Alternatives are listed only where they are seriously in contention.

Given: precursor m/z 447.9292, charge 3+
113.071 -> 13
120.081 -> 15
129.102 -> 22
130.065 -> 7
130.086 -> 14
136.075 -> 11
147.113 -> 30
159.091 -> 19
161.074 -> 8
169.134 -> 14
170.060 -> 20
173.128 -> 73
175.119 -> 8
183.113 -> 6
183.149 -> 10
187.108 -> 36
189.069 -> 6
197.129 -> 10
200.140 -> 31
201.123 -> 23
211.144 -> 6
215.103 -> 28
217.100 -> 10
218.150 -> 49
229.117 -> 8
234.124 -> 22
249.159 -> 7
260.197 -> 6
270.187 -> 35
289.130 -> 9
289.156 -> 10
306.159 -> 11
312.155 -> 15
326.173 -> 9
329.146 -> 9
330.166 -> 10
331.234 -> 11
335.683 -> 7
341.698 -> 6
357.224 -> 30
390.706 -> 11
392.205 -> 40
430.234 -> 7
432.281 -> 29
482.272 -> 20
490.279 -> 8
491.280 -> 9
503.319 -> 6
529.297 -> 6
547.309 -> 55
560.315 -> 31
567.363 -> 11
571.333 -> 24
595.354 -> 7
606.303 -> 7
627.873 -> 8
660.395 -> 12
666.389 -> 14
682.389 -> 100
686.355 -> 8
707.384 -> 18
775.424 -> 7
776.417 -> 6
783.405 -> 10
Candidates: {"SLRPLDIDTIAK": 0.99}
Mods: none; Chemical formula: C59H104N16O19; Monoisotopic mass: 1340.7664 Da; Explained intensity: 56%; Cleavages seen: 10 of 11; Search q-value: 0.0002; Source protein: Pyruvate dehydrogenase E1 component subunit beta (PSYICH_LOCUS291, A0A9P0CI83); Residues: 270-281; Protein's organism: Psylliodes chrysocephalus; Precursor neutral mass: 1340.766 Da
What each peak is:
113.071 -> 13 "unassigned"
120.081 -> 15 "unassigned"
129.102 -> 22 "y1-H2O"
130.065 -> 7 "unassigned"
130.086 -> 14 "y1-NH3"
136.075 -> 11 "unassigned"
147.113 -> 30 "y1"
159.091 -> 19 "unassigned"
161.074 -> 8 "unassigned"
169.134 -> 14 "unassigned"
170.060 -> 20 "unassigned"
173.128 -> 73 "a2"
175.119 -> 8 "unassigned"
183.113 -> 6 "b2-H2O"
183.149 -> 10 "internal PL-CO"
187.108 -> 36 "unassigned"
189.069 -> 6 "unassigned"
197.129 -> 10 "unassigned"
200.140 -> 31 "y2-H2O"
201.123 -> 23 "b2"
211.144 -> 6 "internal PL"
215.103 -> 28 "unassigned"
217.100 -> 10 "unassigned"
218.150 -> 49 "y2"
229.117 -> 8 "internal LD"
234.124 -> 22 "unassigned"
249.159 -> 7 "unassigned"
260.197 -> 6 "unassigned"
270.187 -> 35 "unassigned"
289.130 -> 9 "unassigned"
289.156 -> 10 "unassigned"
306.159 -> 11 "unassigned"
312.155 -> 15 "internal IDT-H2O"
326.173 -> 9 "internal PLD"
329.146 -> 9 "unassigned"
330.166 -> 10 "internal IDT"
331.234 -> 11 "y3"
335.683 -> 7 "unassigned"
341.698 -> 6 "b6(2+)"
357.224 -> 30 "b3"
390.706 -> 11 "unassigned"
392.205 -> 40 "unassigned"
430.234 -> 7 "unassigned"
432.281 -> 29 "y4"
482.272 -> 20 "internal RPLD"
490.279 -> 8 "unassigned"
491.280 -> 9 "unassigned"
503.319 -> 6 "unassigned"
529.297 -> 6 "y5-H2O"
547.309 -> 55 "y5"
560.315 -> 31 "unassigned"
567.363 -> 11 "b5"
571.333 -> 24 "y10(2+)"
595.354 -> 7 "unassigned"
606.303 -> 7 "unassigned"
627.873 -> 8 "y11(2+)"
660.395 -> 12 "y6"
666.389 -> 14 "unassigned"
682.389 -> 100 "b6"
686.355 -> 8 "unassigned"
707.384 -> 18 "unassigned"
775.424 -> 7 "y7"
776.417 -> 6 "unassigned"
783.405 -> 10 "unassigned"

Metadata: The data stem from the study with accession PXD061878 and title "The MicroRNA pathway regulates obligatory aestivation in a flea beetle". organism=Psylliodes chrysocephalus. The sample: material: whole body, adult females (pool of 4). Protease for the digest: trypsin. Data were collected with HCD fragmentation on Q Exactive.